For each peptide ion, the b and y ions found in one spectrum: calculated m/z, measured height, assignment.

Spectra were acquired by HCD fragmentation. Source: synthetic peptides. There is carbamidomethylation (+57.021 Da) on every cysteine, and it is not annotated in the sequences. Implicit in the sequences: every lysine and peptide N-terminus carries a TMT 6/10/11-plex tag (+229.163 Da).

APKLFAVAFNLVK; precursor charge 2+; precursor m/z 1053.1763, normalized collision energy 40
301.207 50 = b1
376.276 100 = y1
475.344 27 = y2
543.857 24 = b6^2
588.428 31 = y3
628.910 31 = b8^2
755.518 25 = b3
759.466 51 = b10^2
849.540 24 = y5
868.602 44 = b4
903.076 39 = y12^2
920.577 22 = y6
1015.670 24 = b5
1086.708 48 = b6
1185.776 28 = b7
1237.751 23 = y9

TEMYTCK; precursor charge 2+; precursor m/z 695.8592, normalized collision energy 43
331.218 40 = b1
376.276 43 = y1
460.260 100 = b2
536.306 44 = y2
591.301 70 = b3
637.354 41 = y3
754.364 36 = b4
800.417 25 = y4
855.412 14 = b5
931.458 15 = y5
1015.443 3 = b6
1060.500 7 = y6

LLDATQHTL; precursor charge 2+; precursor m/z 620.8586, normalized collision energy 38
132.102 5 = y1
233.150 12 = y2
343.254 24 = b1
370.208 18 = y3
456.338 15 = b2
504.787 17 = b7^2
555.311 26 = b8^2
571.365 70 = b3
642.402 43 = b4
743.450 58 = b5
871.509 100 = b6

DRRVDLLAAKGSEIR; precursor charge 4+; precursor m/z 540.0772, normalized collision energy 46
175.119 93 = y1
251.153 4 = b2^2
288.203 100 = y2
291.170 10 = b5^3
329.203 7 = b3^2
345.197 66 = b1
366.559 1 = b7^3
378.738 8 = b4^2
390.238 2 = b8^3
417.246 3 = y3
436.251 28 = b5^2
459.782 2 = y6^2
492.793 3 = b6^2
495.301 4 = y7^2
501.298 4 = b2
504.278 2 = y4
530.819 9 = y8^2
549.335 3 = b7^2
552.010 2 = b11^3
553.003 2 = y13^3
561.299 13 = y5
584.854 3 = b8^2
587.361 8 = y9^2
605.037 2 = y14^3
620.372 3 = b9^2
624.035 3 = b13^3
643.903 11 = y10^2
661.730 6 = b14^3
701.417 3 = y11^2
750.951 3 = y12^2
829.002 2 = y13^2
989.594 1 = y7
1060.631 1 = y8

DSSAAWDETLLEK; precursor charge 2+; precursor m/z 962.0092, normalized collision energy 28
345.197 100 = b1
376.276 26 = y1
432.229 5 = b2
505.318 14 = y2
519.261 4 = b3
590.298 8 = b4
618.402 11 = y3
661.335 11 = b5
832.534 6 = y5
847.415 11 = b6
1076.604 5 = y7
1091.484 4 = b8
1262.683 5 = y8
1305.616 7 = b10
1333.720 5 = y9
1418.700 9 = b11
1547.743 8 = b12
1578.821 39 = y12

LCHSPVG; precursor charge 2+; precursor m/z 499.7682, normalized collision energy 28
175.108 5 = y2
272.160 97 = y3
343.254 7 = b1
359.193 17 = y4
364.192 54 = b4^2
412.718 32 = b5^2
462.252 64 = b6^2
503.285 12 = b2
640.344 38 = b3
727.376 100 = b4

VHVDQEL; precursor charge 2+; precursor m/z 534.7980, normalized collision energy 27
132.102 2 = y1
261.145 3 = y2
329.239 2 = b1
340.700 16 = b4^2
389.203 3 = y3
404.729 39 = b5^2
466.298 11 = b2
469.251 100 = b6^2
504.230 2 = y4
565.366 13 = b3
603.298 1 = y5
680.393 15 = b4
808.451 8 = b5
937.494 2 = b6

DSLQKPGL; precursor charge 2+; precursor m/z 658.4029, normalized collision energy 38
286.176 14 = y3
345.197 35 = b1
432.229 18 = b2
515.818 100 = b5^2
545.313 17 = b3
564.345 4 = b6^2
592.856 13 = b7^2
643.434 21 = y4
673.372 30 = b4
771.493 6 = y5
884.577 5 = y6
971.609 13 = y7
1030.630 3 = b5

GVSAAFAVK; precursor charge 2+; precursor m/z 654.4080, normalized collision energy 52
287.192 100 = b1
376.276 37 = y1
386.260 55 = b2
473.292 78 = b3
475.344 14 = y2
544.329 73 = b4
546.381 9 = y3
615.366 59 = b5
693.450 3 = y4
762.435 15 = b6
764.487 2 = y5
833.472 4 = b7

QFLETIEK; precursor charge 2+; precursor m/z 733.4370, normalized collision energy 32
358.229 100 = b1
376.276 65 = y1
505.297 90 = b2
618.381 62 = b3
747.424 62 = b4
848.472 84 = b5
961.577 62 = y6
1090.598 33 = b7
1108.645 78 = y7

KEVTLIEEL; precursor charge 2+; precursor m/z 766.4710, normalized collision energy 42
132.102 8 = y1
458.797 100 = b4^2
515.339 62 = b5^2
571.881 16 = b6^2
587.428 6 = b1
636.402 12 = b7^2
700.924 1 = b8^2
716.471 10 = b2
815.539 8 = b3
916.587 14 = b4
1029.671 8 = b5
1142.755 2 = b6

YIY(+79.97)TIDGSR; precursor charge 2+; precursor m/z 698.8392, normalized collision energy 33
175.119 15 = y1
262.151 4 = y2
319.172 100 = y3
393.234 20 = b1
434.199 8 = y4
506.318 11 = b2
547.283 2 = y5
648.331 2 = y6
749.347 7 = b3
850.395 7 = b4
891.361 4 = y7
963.479 5 = b5
1004.445 9 = y8
1078.506 35 = b6
1135.527 3 = b7
1222.559 4 = b8